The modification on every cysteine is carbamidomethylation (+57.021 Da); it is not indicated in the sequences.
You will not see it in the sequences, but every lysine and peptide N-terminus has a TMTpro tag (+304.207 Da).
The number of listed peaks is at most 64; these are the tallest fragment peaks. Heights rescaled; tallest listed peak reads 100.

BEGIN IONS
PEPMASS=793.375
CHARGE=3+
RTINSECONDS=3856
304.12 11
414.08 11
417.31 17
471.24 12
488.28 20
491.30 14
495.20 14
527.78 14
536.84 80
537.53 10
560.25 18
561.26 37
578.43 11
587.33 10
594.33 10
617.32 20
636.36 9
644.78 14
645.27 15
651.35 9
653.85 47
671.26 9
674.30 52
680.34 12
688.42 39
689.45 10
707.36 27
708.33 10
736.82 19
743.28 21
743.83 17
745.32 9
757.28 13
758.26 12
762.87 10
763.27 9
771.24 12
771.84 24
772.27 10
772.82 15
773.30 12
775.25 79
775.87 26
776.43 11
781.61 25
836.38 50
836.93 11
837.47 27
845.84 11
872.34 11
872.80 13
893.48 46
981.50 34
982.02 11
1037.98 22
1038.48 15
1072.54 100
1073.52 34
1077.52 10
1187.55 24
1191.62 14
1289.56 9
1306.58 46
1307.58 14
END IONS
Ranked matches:
#1 WSEEGPSNDPDATAEAIER [0.99]
Elemental formula: C94[13C]7H153N25[15N]2O39
Calculated mass: 2377.0995 Da
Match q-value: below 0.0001
Source protein: GCN5-related N-acetyltransferase (KY5_0975, A0A291Q398)
Protein's organism: Streptomyces formicae
Order not shown by the fragments: P6-S7, P10-T13, E18-R19
Annotated peaks:
y2	304.12
y3	417.31
y4	488.28
y5	617.32
y6	688.42
y10	1072.54
y10++	536.84
y11	1187.55
y11++	594.33
y12++	651.35
y14++	743.28
y15++	771.84
b1	491.30
b2	578.43
b3	707.36
b5	893.48
b7	1077.52
b8	1191.62
b9	1306.58
b9++	653.85
b13++	845.84
b16++	981.50
b17++	1037.98
y4-NH3	471.24
b9-H2O++	644.78
b14-H2O++	872.34
b4 or y16++	836.38
y6 M+1	689.45
b3 M+1	708.33
y10 M+1	1073.52
b9 M+1	1307.58

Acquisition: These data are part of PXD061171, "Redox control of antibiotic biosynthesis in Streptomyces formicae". The sample was prepared from Streptomyces formicae. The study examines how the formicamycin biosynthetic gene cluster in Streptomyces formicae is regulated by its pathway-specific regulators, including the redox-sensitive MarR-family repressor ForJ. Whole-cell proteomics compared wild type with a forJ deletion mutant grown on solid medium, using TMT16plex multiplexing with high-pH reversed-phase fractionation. Conditions of this sample: material: whole-cell biomass; medium: SFM agar; time: 5 days growth. Proteins were digested with trypsin. Mass spectrometer: Orbitrap Eclipse. Fragmentation method: CID. Fragment tolerance: 0.5 m/z.